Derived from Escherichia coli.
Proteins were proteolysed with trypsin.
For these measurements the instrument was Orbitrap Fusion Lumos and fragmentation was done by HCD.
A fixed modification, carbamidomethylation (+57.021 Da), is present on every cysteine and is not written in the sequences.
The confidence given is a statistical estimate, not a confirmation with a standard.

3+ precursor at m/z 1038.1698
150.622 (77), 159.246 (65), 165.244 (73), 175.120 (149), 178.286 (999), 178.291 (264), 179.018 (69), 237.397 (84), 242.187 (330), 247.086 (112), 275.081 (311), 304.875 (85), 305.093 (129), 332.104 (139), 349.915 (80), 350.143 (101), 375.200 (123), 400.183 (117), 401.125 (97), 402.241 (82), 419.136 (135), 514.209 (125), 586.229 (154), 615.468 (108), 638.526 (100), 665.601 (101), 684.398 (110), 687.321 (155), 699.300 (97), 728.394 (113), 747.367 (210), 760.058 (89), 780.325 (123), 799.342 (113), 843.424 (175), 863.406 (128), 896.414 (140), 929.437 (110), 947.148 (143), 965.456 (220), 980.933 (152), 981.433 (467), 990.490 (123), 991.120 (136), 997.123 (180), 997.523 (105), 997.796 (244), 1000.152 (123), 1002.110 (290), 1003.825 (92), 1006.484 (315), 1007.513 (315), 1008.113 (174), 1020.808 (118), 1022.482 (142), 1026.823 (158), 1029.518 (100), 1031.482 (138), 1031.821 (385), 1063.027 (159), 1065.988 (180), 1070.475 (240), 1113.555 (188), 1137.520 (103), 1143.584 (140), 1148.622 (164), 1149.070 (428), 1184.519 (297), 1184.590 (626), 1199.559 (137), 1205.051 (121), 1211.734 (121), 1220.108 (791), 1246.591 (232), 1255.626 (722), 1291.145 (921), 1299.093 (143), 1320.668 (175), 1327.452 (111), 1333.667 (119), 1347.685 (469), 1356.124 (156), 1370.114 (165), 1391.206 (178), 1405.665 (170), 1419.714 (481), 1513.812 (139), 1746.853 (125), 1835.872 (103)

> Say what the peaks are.
175.12 y(1) +R, 747.37 y(6), 1246.59 y(10), 1746.85 y(15), 1006.48 y(17)++ +HQ, 1063.03 y(18)++ +L, 1113.56 y(19)++ +T, 1149.07 y(20)++ +A, 1184.59 y(21)++ +A, 1220.11 y(22)++ +A, 1255.63 y(23)++ +A, 1291.15 y(24)++ +A, 1347.69 y(25)++ +L, 1391.21 y(26)++ +S, 1419.71 y(27)++ +G, 1000.15 y(28)+++ +C, 275.08 b(2) +NC, 332.10 b(3) +G, 419.14 b(4) +S, 1405.67 b(27)++, 929.44 y(16)-NH3++, 401.13 b(4)-H2O, 514.21 b(5)-H2O, 586.23 b(6)-NH3, 799.34 b(9)-NH3, 247.09 a(2), 305.09 internal CGS

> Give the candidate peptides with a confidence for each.
NCGSLAAAAATLHQTQSALSHQFSDLEQR (0.99)
Further peaks fit a co-eluting peptide: FGSSISGSHVAIDDIEGAWNSSTQYEGGNK/3 at m/z 1038.48, with 375.20 y(4), 896.41 y(8), 1070.48 y(10), 1143.58 b(12), 1184.52 y(11)